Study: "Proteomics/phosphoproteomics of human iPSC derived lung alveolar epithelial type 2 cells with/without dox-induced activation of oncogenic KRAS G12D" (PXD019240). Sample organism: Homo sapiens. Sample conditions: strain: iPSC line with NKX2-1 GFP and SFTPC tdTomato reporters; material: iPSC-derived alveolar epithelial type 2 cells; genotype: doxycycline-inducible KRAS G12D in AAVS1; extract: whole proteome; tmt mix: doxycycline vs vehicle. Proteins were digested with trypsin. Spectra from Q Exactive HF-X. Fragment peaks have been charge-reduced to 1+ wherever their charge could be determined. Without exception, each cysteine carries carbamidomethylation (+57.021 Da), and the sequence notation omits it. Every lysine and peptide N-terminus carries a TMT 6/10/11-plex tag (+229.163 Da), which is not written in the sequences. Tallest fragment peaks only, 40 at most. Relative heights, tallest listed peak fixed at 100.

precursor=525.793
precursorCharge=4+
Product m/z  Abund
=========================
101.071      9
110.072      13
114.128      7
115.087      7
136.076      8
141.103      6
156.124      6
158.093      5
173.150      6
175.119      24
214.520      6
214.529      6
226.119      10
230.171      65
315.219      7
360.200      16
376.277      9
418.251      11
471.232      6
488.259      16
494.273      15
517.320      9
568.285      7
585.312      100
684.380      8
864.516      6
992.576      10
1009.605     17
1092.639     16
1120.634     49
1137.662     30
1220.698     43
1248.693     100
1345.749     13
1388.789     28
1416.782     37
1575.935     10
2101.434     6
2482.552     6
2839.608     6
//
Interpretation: TSVYR(+28.03)QQQPAVPQGQR
P(correct): 85%
Monoisotopic mass: 2099.1439 Da
Explained intensity: 78%
Cleavages seen: 12 of 15
Source protein: Mediator of RNA polymerase II transcription subunit 12 (MED12, Q93074)
Protein's organism: Homo sapiens
Fragment matches: 175.119: y1 | 360.200: y3 | 488.259: y4 | 585.312: y5 | 684.380: y6 | 418.251: b2 | 517.320: b3 | 864.516: b5 | 992.576: b6 | 1120.634: b7 | 1248.693: b8 | 1345.749: b9 | 1416.782: b10 | 158.093: y1-17 | 471.232: y4-17 | 568.285: y5-17 | 1092.639: a7 | 1220.698: a8 | 1388.789: a10 | 226.119: int QP | 101.071: Imm-Q | 136.076: Imm-Y | 230.171: whole tag